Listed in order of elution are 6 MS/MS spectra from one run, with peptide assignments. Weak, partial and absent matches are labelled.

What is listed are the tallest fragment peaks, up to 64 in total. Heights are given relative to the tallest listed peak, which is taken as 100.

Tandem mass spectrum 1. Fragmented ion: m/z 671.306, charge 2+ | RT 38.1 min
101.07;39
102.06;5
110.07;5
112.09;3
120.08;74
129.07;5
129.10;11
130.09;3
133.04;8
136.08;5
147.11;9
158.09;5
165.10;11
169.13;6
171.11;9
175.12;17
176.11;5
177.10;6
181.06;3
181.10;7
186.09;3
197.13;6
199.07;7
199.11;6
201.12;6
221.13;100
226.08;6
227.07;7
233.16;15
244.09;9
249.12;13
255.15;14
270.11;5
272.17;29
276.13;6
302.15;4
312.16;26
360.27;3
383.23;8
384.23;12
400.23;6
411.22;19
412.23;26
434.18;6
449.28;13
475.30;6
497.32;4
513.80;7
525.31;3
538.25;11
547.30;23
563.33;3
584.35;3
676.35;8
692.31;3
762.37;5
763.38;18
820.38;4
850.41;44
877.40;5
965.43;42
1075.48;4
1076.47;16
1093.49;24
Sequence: TFQDSSEFQPR
Match probability: 0.99
Neutral mass: 1340.597 Da | Termini: one end was not made by the enzyme
Fragment ions: 221.13 = a2 | 120.08 = immonium F | 850.41 = y7 | 965.43 = y8 | 101.07 = immonium Q | 272.17 = y2 | 1093.49 = y9 | 547.30 = y4 | 763.38 = y6 | 175.12 = y1 | 1076.47 = y9-NH3 | 255.15 = y2-NH3 | 249.12 = b2 | 538.25 = y9-H2O++ | 244.09 = internal-QD | 676.35 = y5 | 400.23 = y3 | 276.13 = internal-FQ | 158.09 = y1-NH3 | 102.06 = immonium E | 1075.48 = y9-H2O | 112.09 = immonium R-NH3

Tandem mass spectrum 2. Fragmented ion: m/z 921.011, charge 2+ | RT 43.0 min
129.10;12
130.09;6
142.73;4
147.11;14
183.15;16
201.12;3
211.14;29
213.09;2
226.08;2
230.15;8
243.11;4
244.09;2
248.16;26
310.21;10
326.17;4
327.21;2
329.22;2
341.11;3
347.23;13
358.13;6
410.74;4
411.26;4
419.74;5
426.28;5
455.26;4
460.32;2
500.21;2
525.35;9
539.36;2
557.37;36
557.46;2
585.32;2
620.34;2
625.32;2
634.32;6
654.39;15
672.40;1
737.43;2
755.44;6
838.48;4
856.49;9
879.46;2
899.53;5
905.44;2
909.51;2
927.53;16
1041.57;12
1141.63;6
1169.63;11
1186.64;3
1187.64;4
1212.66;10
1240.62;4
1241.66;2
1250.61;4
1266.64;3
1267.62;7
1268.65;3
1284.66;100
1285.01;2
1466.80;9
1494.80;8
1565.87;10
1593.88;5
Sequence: [Carbamidomethyl]-RLVVETTANQDPLVTK
Match probability: 0.55
Neutral mass: 1840.007 Da
Fragment ions: 1284.66 = b11 | 557.37 = y5 | 211.14 = internal-PL | 248.16 = y2 | 927.53 = b8 | 183.15 = internal-PL-CO | 654.39 = b5 | 147.11 = y1 | 347.23 = y3 | 1041.57 = b9 | 129.10 = y1-H2O | 1169.63 = b10 | 310.21 = internal-PLV | 1565.87 = a14 | 856.49 = b7 | 525.35 = b4 | 1466.80 = a13 | 230.15 = y2-H2O | 1494.80 = b13 | 1267.62 = b11-NH3 | 358.13 = internal-NQD | 634.32 = b11-NH3++ | 755.44 = b6 | 1141.63 = a10 | 130.09 = y1-NH3 | 1593.88 = b14 | 426.28 = b3 | 899.53 = a8 | 243.11 = internal-NQ | 326.17 = internal-DPL | 455.26 = b8-H2O++ | 838.48 = b7-H2O | 1187.64 = y11 | 1266.64 = b11-H2O | 201.12 = internal-VT | 737.43 = b6-H2O | 329.22 = y3-H2O | 244.09 = internal-QD | 213.09 = internal-DP | 539.36 = y5-H2O | 585.32 = b10++ | 327.21 = b2 | 460.32 = y4 | 909.51 = b8-H2O | 672.40 = y6

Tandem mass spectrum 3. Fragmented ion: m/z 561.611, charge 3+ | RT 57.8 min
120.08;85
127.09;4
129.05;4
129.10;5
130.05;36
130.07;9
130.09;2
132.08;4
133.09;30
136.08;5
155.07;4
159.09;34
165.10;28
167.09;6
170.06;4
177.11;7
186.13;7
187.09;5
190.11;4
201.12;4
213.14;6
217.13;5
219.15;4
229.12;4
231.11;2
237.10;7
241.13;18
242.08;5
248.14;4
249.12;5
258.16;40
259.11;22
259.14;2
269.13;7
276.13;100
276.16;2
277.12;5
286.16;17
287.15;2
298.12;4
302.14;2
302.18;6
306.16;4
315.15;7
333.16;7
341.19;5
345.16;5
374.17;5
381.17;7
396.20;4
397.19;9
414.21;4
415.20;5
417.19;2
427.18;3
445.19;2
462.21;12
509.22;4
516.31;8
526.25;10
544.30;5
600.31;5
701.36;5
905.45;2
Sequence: TGPFEFVGFTTSAH[Carbamidomethyl]K
Match probability: 0.40
Neutral mass: 1681.811 Da
Fragment ions: 120.08 = immonium F | 241.13 = y4-H2O++ | 701.36 = y6 | 341.19 = y2 | 600.31 = y5 | 129.10 = y1-H2O | 905.45 = y8 | 130.09 = y1-NH3

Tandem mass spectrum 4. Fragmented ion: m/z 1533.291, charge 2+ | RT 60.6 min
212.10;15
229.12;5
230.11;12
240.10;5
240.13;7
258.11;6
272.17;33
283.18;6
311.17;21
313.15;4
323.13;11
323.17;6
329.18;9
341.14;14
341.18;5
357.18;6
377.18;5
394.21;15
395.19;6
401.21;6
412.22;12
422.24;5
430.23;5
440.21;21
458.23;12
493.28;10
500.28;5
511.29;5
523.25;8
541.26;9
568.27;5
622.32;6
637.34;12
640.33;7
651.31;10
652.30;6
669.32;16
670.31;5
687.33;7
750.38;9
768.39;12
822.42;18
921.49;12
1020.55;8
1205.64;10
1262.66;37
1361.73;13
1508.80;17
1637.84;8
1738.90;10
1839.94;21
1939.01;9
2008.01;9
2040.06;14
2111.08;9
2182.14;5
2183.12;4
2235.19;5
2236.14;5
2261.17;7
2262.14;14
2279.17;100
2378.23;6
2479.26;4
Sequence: GATVEQTVPAATVTTEFVGGQVVGQHVEPR as its M+1 isotope
Match probability: 0.99
Neutral mass: 3064.567 Da (M+1 peak)
Fragment ions: 2279.17 = y22 | 1262.66 = y12 | 272.17 = y2 | 1839.94 = y17 | 311.17 = b4-H2O | 440.21 = b5-H2O | 822.42 = y7 | 1508.80 = y14 | 669.32 = b7-H2O | 212.10 = b3-H2O | 2262.14 = y22-NH3 | 2040.06 = y19 | 1361.73 = y13 | 230.11 = b3 | 637.34 = y5 | 458.23 = b5 | 768.39 = b8-H2O | 921.49 = y8 | 1738.90 = y16 | 1205.64 = y11 | 1939.01 = y18 | 329.18 = b4 | 2111.08 = y20 | 1637.84 = y15 | 1020.55 = y9 | 240.13 = internal-PAA | 687.33 = b7 | 2261.17 = y22-H2O | 258.11 = internal-EQ | 2378.23 = y23 | 357.18 = internal-VEQ | 401.21 = y3 | 229.12 = internal-VE | 240.10 = internal-EQ-H2O | 568.27 = b6-H2O | 670.31 = b7-NH3 | 500.28 = y4 | 430.23 = a5 | 341.18 = internal-PAAT | 2182.14 = y21

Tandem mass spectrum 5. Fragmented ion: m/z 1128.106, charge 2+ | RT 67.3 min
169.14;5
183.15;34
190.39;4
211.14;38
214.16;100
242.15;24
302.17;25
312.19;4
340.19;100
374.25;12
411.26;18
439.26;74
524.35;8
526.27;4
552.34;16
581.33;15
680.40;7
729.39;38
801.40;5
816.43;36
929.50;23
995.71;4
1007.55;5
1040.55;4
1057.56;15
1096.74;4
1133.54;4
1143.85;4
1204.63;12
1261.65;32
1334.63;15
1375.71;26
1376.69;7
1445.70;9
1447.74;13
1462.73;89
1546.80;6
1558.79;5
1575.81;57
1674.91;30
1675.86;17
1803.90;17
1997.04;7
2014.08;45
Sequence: [Carbamidomethyl]-ALPLEVISNGFQISPEEARK
Match probability: 0.55
Neutral mass: 2254.197 Da
Fragment ions: 340.19 = internal-PLE | 214.16 = a2 | 1462.73 = y13 | 439.26 = internal-PLEV | 1575.81 = y14 | 2014.08 = y18 | 211.14 = internal-LP | 729.39 = y6 | 816.43 = y7 | 183.15 = internal-LP-CO | 1261.65 = y11 | 1674.91 = y15 | 1375.71 = y12 | 242.15 = b2 | 929.50 = y8 | 1803.90 = y16 | 552.34 = internal-PLEVI | 1057.56 = y9 | 581.33 = b5 | 1204.63 = y10 | 374.25 = y3 | 1445.70 = y13-NH3 | 1997.04 = y18-NH3 | 680.40 = b6 | 1558.79 = y14-NH3 | 1007.55 = y18++ | 1040.55 = y9-NH3

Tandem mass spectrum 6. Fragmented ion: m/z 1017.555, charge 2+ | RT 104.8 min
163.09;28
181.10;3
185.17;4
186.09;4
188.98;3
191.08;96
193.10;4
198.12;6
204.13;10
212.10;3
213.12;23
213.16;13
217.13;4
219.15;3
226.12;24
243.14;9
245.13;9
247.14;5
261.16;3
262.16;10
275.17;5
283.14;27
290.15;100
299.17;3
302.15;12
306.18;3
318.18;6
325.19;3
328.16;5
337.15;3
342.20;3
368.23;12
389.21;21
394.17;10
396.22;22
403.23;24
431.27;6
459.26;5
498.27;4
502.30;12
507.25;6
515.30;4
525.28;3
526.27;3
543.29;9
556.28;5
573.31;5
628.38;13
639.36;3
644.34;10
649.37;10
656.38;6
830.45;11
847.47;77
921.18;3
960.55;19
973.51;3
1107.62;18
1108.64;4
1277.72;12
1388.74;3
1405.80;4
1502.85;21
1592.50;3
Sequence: [Carbamyl]-FVIEPQGLFLPTFLNAGK
Match probability: 0.90
Protein match: 12S seed storage protein CRB (CRB, P15456) | Neutral mass: 2033.095 Da
Fragment ions: 290.15 = b2 | 191.08 = b1 | 847.47 = y8 | 163.09 = a1 | 283.14 = internal-PQG | 403.23 = b3 | 226.12 = internal-PQ | 396.22 = internal-PQGL | 1502.85 = y14 | 389.21 = y4 | 960.55 = y9 | 1107.62 = y10 | 213.16 = internal-VI | 502.30 = y5 | 1277.72 = y12 | 830.45 = y8-NH3 | 262.16 = a2 | 204.13 = y2 | 649.37 = y6 | 644.34 = internal-PTFLNA | 543.29 = internal-PQGLF | 243.14 = internal-IE | 656.38 = internal-PQGLFL | 431.27 = internal-GLFL | 318.18 = internal-GLF | 198.12 = internal-PQ-CO | 275.17 = y3 | 573.31 = internal-PTFLN | 459.26 = internal-FLPT | 185.17 = internal-VI-CO | 1405.80 = y13 | 186.09 = internal-QG | 261.16 = internal-LF | 342.20 = internal-VIE | 1388.74 = y13-NH3 | 299.17 = internal-QGL

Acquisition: Organism of origin: Arabidopsis thaliana. Sample details: strain: Col-0; genotype: wild type; extract: heat-stable protein fraction. The proteins underwent trypsin digestion. Data were collected with HCD fragmentation on Q Exactive HF.